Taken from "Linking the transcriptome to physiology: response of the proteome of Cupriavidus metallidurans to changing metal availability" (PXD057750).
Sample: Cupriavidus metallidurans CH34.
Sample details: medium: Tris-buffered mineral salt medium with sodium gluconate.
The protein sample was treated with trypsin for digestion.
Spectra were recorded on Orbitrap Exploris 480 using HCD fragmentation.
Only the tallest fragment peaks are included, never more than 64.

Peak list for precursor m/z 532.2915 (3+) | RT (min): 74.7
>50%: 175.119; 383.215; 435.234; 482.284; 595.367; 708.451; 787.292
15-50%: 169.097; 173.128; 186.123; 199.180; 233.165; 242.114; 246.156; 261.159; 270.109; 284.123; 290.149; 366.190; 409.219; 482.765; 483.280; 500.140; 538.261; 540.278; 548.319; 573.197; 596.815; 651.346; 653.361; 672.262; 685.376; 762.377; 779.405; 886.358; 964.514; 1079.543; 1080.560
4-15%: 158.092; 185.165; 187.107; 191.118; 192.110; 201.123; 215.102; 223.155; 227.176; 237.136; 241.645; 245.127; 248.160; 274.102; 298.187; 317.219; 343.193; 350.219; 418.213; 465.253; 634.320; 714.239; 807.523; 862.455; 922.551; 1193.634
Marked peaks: y1 (175.119), y2 (246.156), y3 (409.219), y4 (538.261), y5 (651.346), y6 (779.405), y7 (964.514), y7^2 (482.765), y8 (1079.543), y8^2 (540.278), y9^2 (596.815), y10^2 (653.361), b3 (290.149), y1-NH3 (158.092), y5-NH3 (634.320), y6-NH3 (762.377)
Best match: AAFLIDK[Carbamidomethyl]QIEYAR
Match probability: 90%
Molecular formula: C73H115N19O21 | Calculated mass: 1593.8515 Da | Explained intensity: 27% | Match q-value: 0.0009 | Protein match: Pyruvate dehydrogenase E1 component (aceE, Q1LP44) | Residues: 41-53 | Precursor neutral mass: 1593.853 Da | Order taken from the database: A1-F3